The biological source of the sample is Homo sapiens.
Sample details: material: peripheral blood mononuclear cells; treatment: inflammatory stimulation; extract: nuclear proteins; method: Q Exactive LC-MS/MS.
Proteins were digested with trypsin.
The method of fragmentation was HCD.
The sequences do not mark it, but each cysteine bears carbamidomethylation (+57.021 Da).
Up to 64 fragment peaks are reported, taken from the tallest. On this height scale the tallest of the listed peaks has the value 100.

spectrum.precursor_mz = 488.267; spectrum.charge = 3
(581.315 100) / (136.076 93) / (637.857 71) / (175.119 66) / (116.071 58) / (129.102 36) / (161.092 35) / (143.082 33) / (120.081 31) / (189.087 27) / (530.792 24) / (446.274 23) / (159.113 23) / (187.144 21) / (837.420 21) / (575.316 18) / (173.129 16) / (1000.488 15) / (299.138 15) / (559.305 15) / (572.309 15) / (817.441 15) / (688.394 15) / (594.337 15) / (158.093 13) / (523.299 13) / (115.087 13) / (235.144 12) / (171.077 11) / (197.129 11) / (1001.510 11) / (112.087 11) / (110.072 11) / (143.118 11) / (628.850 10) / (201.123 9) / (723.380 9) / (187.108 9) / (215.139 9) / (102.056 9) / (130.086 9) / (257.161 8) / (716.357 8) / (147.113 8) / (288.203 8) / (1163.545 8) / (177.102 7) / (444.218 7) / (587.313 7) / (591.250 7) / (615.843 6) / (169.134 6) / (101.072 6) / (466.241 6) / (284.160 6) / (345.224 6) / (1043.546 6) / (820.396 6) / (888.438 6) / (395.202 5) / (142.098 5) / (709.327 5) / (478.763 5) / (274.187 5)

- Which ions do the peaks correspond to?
  102.06 -> E immonium, 112.09 -> R-NH3 immonium, 158.09 -> y1-NH3+, 161.09 -> a2+, 171.08 -> b2-H2O+, 175.12 -> y1+, 187.14 -> int. TI-CO, 189.09 -> b2+, 197.13 -> int. TI-H2O, 215.14 -> int. TI, 257.16 -> y2-NH3+, 274.19 -> y2+, 284.16 -> b3-H2O+, 345.22 -> y3+, 446.27 -> y4+, 478.76 -> y8-NH3++, 530.79 -> y9++, 572.31 -> y10-H2O++, 575.32 -> y5+, 581.32 -> y10++, 628.85 -> y11-H2O++, 637.86 -> y11++, 688.39 -> y6+, 817.44 -> y7+, 1000.49 -> b9-NH3+, 1043.55 -> y9-NH3+

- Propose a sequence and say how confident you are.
  STITSREIQ[+0.9840]TAVR (99%)

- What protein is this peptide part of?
  Histone H2B type 1-D (H2BC5, P58876), residues 88 to 100; number of other genes with the same peptide: 12.